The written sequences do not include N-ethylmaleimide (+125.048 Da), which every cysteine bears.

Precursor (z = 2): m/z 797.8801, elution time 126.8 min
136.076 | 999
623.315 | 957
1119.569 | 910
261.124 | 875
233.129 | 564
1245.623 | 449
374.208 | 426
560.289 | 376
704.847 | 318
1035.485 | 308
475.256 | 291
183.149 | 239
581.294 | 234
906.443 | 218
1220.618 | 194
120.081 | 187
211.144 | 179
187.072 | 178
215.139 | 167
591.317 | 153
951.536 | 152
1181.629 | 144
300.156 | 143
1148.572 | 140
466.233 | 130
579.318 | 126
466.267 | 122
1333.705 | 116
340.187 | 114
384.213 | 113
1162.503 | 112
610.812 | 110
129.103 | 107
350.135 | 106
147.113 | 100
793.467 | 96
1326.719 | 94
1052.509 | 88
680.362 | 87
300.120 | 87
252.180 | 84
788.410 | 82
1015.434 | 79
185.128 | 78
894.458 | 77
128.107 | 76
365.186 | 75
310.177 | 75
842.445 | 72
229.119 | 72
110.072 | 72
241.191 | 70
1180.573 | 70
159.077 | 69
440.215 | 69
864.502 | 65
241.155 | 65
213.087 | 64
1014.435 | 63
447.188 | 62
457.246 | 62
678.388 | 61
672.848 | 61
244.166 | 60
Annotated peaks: y1-H2O (129.103) | Y immonium (136.076) | y1 (147.113) | a2 (159.077) | b2 (187.072) | int PLE (340.187) | b3 (350.135) | y3 (365.186) | int YPL (374.208) | b4 (447.188) | y4 (466.233) | y5 (579.318) | y10-CH4SO++ (591.317) | y10++ (623.315) | y11-CH4SO++ (672.848) | y6 (678.388) | y11++ (704.847) | y7-CH4SO (842.445) | y7 (906.443) | y8 (1035.485) | y9 (1148.572) | y10-CH4SO (1181.629) | y10 (1245.623)
Sequences that fit: {"GEYPLECVLTM(ox)AK": "very high, 99%"}
Error: +2.4 ppm | Explained intensity: 44% | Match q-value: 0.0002 | Protein match: Pyruvate kinase (Pyk, O62619) | Protein positions: 371-383 | Observed mass: 1593.746 Da | Order taken from the database: G1-E2, M11-A12

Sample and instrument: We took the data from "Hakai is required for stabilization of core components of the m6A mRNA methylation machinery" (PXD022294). Sample organism: Drosophila melanogaster. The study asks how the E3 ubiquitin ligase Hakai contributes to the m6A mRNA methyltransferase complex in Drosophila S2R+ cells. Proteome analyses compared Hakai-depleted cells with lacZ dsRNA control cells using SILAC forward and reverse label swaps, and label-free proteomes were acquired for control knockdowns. Recorded for this sample: strain: S2R+; material: cells; silac mix: Hakai knockdown (heavy) vs lacZ control knockdown (light), forward. The sample was digested using trypsin. Acquired on Q Exactive Plus with HCD.